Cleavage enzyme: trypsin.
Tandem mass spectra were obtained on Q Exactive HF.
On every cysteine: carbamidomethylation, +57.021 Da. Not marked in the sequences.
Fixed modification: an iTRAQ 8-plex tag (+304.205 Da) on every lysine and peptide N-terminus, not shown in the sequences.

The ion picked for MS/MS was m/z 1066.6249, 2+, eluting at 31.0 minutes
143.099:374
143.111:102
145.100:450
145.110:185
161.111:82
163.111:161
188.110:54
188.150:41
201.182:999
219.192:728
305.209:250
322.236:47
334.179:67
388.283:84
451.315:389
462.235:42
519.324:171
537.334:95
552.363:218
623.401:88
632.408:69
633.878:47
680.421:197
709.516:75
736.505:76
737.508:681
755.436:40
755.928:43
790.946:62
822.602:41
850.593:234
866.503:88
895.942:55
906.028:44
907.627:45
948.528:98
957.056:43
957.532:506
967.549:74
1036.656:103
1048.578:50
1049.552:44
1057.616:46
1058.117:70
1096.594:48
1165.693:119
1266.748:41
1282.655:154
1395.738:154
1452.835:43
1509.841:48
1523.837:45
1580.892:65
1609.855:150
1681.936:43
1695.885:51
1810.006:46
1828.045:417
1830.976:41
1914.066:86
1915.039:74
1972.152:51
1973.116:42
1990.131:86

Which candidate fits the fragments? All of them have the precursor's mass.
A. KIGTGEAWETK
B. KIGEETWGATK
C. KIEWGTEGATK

KIGEETWGATK (B). Looking at matched b and y ions, we get 10 for A, 22 for B and 15 for C.

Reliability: firm, 99%
Explained peaks: tag ion = 305.209; y(1) = 451.315; y(2) = 552.363; y(3) = 623.401; b(6)++ = 633.878; y(4) = 680.421; a(1) = 709.516; b(1) = 737.508; b(8)++ = 755.436; b(9)++ = 790.946; a(2) = 822.602; b(2) = 850.593; y(5) = 866.503; b(3) = 907.627; y(6) = 967.549; b(4) = 1036.656; precursor-H2O++ = 1057.616; precursor-NH3++ = 1058.117; y(7) = 1096.594; b(5) = 1165.693; b(6) = 1266.748; y(9) = 1282.655; y(10) = 1395.738; b(7) = 1452.835; b(8) = 1509.841; b(9) = 1580.892; b(10) = 1681.936